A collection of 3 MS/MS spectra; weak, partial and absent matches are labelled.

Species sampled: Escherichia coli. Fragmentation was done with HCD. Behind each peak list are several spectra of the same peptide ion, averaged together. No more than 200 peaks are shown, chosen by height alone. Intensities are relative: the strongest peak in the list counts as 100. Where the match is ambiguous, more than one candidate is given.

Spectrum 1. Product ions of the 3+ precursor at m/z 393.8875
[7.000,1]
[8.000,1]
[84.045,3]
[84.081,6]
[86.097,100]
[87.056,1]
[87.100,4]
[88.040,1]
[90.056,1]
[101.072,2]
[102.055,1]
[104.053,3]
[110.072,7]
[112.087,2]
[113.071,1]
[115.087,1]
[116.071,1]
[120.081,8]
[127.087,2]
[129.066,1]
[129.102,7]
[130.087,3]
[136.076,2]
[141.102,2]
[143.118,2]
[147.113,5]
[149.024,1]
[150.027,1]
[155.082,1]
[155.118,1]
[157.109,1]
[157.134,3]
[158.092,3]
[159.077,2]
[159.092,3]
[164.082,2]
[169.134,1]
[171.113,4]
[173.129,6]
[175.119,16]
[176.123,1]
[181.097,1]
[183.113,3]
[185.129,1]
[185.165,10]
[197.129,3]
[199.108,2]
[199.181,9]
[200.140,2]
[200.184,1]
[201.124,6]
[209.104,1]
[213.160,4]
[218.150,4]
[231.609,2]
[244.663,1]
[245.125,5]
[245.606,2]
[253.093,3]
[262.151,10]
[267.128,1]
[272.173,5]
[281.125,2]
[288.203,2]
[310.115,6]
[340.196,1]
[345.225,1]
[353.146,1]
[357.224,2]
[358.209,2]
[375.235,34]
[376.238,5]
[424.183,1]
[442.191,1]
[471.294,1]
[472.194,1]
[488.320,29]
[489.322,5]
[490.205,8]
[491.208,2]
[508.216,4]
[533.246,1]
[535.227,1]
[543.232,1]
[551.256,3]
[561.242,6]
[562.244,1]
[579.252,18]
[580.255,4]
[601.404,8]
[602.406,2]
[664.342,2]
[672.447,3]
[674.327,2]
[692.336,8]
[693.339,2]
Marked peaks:
* 86.097 = L/I immonium
* 87.100 = L/I immonium iso1
* 110.072 = H immonium
* 112.087 = R-NH3 immonium
* 127.087 = int GP-CO
* 155.082 = int GP
* 157.109 = y1-H2O
* 157.134 = int AL-CO
* 158.092 = y1-NH3
* 171.113 = int PT-CO
* 173.129 = int LS-CO
* 175.119 = y1
* 176.123 = y1 iso1
* 181.097 = int PT-H2O
* 183.113 = int LS-H2O
* 185.129 = int AL
* 199.108 = int PT
* 201.124 = int LS
* 244.663 = y4 2+
* 245.125 = y2-NH3
* 245.606 = b5-H2O 2+
* 253.093 = b2
* 262.151 = y2
* 281.125 = b6-H2O 2+
* 310.115 = b3
* 357.224 = y3-H2O
* 358.209 = y3-NH3
* 375.235 = y3
* 376.238 = y3 iso1
* 471.294 = y4-NH3
* 488.320 = y4
* 489.322 = y4 iso1
* 490.205 = b5-H2O
* 491.208 = b5-H2O iso1
* 508.216 = b5
* 551.256 = a6
* 561.242 = b6-H2O
* 562.244 = b6-H2O iso1
* 579.252 = b6
* 580.255 = b6 iso1
* 601.404 = y5
* 602.406 = y5 iso1
* 664.342 = a7
* 672.447 = y6
* 674.327 = b7-H2O
* 692.336 = b7
* 693.339 = b7 iso1
Peptide matches:
* HN[+0.9840]GPTALILSR: near certain

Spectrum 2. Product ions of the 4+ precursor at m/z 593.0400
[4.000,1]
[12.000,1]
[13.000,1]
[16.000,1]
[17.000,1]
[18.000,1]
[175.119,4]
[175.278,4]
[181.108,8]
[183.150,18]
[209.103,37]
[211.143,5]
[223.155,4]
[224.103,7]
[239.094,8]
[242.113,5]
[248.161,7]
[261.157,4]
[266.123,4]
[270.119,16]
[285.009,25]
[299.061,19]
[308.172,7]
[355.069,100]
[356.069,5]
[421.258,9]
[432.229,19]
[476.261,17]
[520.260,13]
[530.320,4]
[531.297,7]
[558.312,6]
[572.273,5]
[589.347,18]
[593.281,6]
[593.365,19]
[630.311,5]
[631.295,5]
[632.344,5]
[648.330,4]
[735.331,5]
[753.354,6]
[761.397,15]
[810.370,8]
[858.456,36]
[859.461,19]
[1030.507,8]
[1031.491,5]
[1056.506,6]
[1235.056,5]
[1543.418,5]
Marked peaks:
* 181.108 = a2
* 209.103 = b2
* 270.119 = y2
* 308.172 = b3
* 421.258 = b4
* 476.261 = int PLQH
* 520.260 = y4
* 530.320 = a5
* 558.312 = b5
* 589.347 = int PLQHI
* 631.295 = y5-NH3
* 648.330 = y5
* 761.397 = y6
* 858.456 = y7
* 859.461 = y7 iso1
* 1031.491 = y18 2+
Peptide matches:
* HAVIHNQSN[+0.9840]GSTYTPLQHIHN: likely
* HAVIHN[+0.9840]QSNGSTYTPLQHIHN: long shot

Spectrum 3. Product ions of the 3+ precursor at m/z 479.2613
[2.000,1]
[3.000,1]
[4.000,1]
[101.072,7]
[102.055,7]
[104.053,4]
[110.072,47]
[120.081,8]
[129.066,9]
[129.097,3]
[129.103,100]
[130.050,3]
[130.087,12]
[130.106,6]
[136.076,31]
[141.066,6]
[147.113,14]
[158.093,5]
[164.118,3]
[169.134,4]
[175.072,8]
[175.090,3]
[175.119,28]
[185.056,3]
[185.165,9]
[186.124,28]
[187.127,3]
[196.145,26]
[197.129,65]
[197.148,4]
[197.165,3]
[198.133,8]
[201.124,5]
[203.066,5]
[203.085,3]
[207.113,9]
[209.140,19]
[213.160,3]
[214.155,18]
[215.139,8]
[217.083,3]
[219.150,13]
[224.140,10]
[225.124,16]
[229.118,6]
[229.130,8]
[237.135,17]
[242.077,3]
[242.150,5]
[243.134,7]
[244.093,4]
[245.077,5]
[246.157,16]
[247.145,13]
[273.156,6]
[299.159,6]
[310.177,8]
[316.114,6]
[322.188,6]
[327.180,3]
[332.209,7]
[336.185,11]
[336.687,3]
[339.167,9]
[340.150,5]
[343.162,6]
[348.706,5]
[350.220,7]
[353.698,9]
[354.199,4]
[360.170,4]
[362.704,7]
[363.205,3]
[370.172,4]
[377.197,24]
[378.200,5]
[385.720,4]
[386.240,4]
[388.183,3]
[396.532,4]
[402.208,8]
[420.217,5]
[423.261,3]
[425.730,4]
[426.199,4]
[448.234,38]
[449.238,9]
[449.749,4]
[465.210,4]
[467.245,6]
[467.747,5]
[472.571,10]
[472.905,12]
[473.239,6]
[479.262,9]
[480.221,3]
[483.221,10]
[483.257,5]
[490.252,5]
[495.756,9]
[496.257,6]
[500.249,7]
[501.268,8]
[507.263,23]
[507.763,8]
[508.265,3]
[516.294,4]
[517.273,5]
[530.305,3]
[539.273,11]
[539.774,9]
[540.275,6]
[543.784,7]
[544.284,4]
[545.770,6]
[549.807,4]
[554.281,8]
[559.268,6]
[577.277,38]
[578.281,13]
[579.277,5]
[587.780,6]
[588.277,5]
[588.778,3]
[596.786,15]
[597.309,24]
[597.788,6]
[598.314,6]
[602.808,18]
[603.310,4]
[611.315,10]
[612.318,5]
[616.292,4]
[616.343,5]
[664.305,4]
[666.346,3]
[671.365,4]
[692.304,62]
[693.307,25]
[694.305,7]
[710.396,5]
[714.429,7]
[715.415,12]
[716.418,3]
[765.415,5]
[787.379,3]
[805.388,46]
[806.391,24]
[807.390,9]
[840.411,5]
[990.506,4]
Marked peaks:
* 101.072 = Q immonium
* 110.072 = H immonium
* 129.103 = y1-H2O
* 130.087 = y1-NH3
* 130.106 = y1-H2O iso1
* 136.076 = Y immonium
* 147.113 = y1
* 209.140 = a2
* 224.140 = b4 2+
* 237.135 = b2
* 310.177 = y2
* 327.180 = b6-H2O 2+
* 332.209 = b3-H2O
* 336.185 = b6 2+
* 336.687 = b6 2+ iso1
* 350.220 = b3
* 385.720 = b7 2+
* 423.261 = y3
* 449.749 = b8 2+
* 479.262 = precursor 3+
* 507.263 = b9 2+
* 507.763 = b9 2+ iso1
* 508.265 = b9 2+ iso2
* 516.294 = b5-H2O
* 543.784 = y9 2+
* 544.284 = y9 2+ iso1
* 666.346 = y5
* 671.365 = b6
* 765.415 = y6
Peptide matches:
* HVLPSHVQDIYK: near certain